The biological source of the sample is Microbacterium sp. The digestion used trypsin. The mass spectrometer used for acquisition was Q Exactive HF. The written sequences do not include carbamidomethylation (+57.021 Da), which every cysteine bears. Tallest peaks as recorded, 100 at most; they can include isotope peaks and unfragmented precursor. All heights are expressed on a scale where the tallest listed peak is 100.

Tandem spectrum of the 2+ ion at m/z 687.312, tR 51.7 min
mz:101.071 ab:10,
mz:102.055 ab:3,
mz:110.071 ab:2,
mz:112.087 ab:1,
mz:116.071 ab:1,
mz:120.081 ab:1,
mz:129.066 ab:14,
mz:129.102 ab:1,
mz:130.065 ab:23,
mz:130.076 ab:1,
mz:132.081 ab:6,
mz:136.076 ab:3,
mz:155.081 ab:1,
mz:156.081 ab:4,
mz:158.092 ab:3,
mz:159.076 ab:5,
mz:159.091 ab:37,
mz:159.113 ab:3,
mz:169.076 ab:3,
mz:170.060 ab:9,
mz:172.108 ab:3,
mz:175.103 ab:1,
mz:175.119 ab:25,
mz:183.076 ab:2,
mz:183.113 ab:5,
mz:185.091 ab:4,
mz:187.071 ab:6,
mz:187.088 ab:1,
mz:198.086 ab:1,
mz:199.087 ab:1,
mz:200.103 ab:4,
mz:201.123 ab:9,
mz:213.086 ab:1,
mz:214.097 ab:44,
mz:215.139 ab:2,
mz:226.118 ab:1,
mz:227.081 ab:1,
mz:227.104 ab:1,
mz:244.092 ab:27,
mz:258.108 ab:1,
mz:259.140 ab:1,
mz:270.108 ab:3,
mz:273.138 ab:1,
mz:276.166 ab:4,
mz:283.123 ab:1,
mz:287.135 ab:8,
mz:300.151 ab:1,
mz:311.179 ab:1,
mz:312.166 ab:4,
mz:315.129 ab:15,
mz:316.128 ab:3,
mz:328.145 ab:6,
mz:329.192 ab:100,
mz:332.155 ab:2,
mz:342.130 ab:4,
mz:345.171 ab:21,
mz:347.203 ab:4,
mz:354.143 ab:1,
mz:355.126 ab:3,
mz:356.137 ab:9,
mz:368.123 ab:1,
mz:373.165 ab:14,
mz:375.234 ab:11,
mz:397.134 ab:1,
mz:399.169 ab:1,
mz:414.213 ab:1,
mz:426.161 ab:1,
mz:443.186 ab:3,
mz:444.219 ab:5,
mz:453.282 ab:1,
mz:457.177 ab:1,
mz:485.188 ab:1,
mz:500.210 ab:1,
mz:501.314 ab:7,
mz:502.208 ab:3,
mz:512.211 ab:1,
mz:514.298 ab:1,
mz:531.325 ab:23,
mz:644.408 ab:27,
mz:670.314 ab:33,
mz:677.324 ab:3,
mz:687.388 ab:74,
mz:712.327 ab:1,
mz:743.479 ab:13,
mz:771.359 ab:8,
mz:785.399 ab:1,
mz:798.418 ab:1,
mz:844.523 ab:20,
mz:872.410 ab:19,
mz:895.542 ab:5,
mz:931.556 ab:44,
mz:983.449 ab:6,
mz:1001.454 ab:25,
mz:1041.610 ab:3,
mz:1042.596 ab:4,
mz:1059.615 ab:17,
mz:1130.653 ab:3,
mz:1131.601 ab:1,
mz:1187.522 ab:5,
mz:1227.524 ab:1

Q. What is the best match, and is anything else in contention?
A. WWETTPEDPGR - very strong

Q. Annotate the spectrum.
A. 102.06 is immonium E, 112.09 is immonium R-NH3, 155.08 is internal-PG, 158.09 is y1-NH3, 159.09 is immonium W, 175.12 is y1, 185.09 is internal-DP-CO, 213.09 is internal-DP, 227.10 is internal-PE, 270.11 is internal-DPG, 287.14 is y5++, 311.18 is y3-H2O, 312.17 is y3-NH3, 316.13 is internal-WE, 329.19 is y3, 342.13 is internal-PED, 345.17 is a2, 373.17 is b2, 444.22 is y4, 502.21 is b3, 670.31 is y6, 771.36 is y7, 872.41 is y8, 983.45 is y9-H2O, 1001.45 is y9, 1187.52 is y10
Another precursor seems to contribute: GADAQSTVIGVVTR, 2+, precursor 687.37. Ions: 129.07 is b2, 244.09 is b3, 276.17 is y2, 315.13 is b4, 375.23 is y3, 443.19 is b5, 531.33 is y5, 644.41 is y6, 743.48 is y7, 844.52 is y8, 931.56 is y9, 1059.62 is y10, 1130.65 is y11